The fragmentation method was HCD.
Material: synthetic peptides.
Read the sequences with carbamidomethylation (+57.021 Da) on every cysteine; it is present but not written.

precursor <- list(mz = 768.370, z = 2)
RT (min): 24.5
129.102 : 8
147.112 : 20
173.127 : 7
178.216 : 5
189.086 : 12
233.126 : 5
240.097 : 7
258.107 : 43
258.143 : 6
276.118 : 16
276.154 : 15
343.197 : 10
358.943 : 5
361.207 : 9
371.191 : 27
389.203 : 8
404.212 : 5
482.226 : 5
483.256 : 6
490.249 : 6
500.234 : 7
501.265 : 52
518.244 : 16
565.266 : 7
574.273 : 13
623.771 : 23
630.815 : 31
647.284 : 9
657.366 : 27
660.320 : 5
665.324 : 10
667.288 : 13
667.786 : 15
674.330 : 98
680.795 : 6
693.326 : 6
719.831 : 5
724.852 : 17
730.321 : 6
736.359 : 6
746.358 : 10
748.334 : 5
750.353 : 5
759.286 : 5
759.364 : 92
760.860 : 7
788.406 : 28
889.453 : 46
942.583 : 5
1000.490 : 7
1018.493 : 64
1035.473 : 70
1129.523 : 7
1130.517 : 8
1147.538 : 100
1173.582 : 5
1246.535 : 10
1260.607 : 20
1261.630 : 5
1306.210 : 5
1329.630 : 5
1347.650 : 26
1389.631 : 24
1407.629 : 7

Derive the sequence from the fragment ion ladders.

Precursor: m/z 768.370; charge: 2+; neutral mass: 1534.725 Da.

y ions in order from the C-terminus, measured from water plus a proton (19.018):
y1 147.112: +128.094 = K
y2 276.154: +129.042 = E
y3 404.212: +128.058 = Q
y4 501.265: +97.053 = P
y5 657.366: +156.101 = R
y6 788.406: +131.040 = M
y7 889.453: +101.047 = T
y8 1018.493: +129.040 = E
y9 1147.538: +129.045 = E
y11 1347.650: +200.112 = a gap consistent with L/I + S, or T + V
Mass difference, last y ion to MH+: 188.08 = a gap consistent with S + T

b series, N-terminal end first, starting from the mass of a proton (1.007):
b2 189.086: +188.079 = a gap consistent with G + M, or S + T
b3 276.118: +87.032 = S
b4 389.203: +113.085 = L/I
b5 518.244: +129.041 = E
b6 647.284: +129.040 = E
b7 748.334: +101.050 = T
b9 1035.473: +287.139 = a gap consistent with M + R, or T + W
b ion 1389.631: +354.158 = an unresolved gap
End of the b ladder to MH+ - H2O: 128.09 = K

Sequence with mass gaps: [gap 188.079]SLEETMRPQEK. Leu and Ile weigh the same, so both are written L.

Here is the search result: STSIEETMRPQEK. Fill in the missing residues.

ST accounts for the 188.079 gap (calc. 188.080).
Total: 1534.730 Da calculated, 1534.725 Da from the precursor.

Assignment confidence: high
Interpreted peaks: y1 147.112, y2 276.154, y3 404.212, y4 501.265, y5 657.366, y6 788.406, y7 889.453, y8 1018.493, y9 1147.538, y9^2 574.273, y10^2 630.815, y11 1347.650, y11^2 674.330, y12^2 724.852, b2 189.086, b3 276.118, b4 389.203, b5 518.244, b6 647.284, b7 748.334, b9 1035.473, b12 1389.631, y1-18 129.102, y2-18 258.143, y4-18 483.256, y8-18 1000.490, y9-18 1129.523, y9-17 1130.517, y9-18^2 565.266, y11-18^2 665.324, b3-18 258.107, b4-18 371.191, b5-18 500.234, b7-18 730.321, a4 361.207, a5 490.249, parent-18^2 759.364